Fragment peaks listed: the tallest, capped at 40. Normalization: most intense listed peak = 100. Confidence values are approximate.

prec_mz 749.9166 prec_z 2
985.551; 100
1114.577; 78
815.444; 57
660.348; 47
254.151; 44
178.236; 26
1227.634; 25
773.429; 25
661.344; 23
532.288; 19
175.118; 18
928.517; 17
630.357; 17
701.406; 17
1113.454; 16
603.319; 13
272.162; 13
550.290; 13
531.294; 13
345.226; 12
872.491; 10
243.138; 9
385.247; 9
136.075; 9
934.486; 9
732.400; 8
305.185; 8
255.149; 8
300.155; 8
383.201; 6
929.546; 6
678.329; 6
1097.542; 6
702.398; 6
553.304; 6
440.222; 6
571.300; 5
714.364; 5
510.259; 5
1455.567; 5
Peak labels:
y1 175.12
y3 345.23
y5 531.29
y6 630.36
y7 701.41
y8 815.44
y9 928.52
y10 985.55
y11 1114.58
b3 272.16
b4 385.25
b6 571.30
y11-NH3 1097.54
b3-H2O 254.15
b6-H2O 553.30
internal-LEG 300.16
Candidate: ASLLEGINAVADAVR (99%)
Formula: C64H111N19O22; Theoretical neutral mass: 1497.8151 Da; Precursor mass error: +2.4 ppm; Cleavages seen: 10 of 14; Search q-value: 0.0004; Observed mass: 1497.819 Da; Stretches of unproven order: A1-L3, A11-D12, A13-V14

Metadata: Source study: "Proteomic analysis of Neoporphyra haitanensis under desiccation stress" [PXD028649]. In terms of species, the sample is from Pyropia haitanensis. Experimental condition: material: thalli; treatment: desiccation to 5% relative water content. Enzyme used for proteolysis: trypsin. Mass spectrometer Orbitrap Fusion Lumos, fragmentation HCD.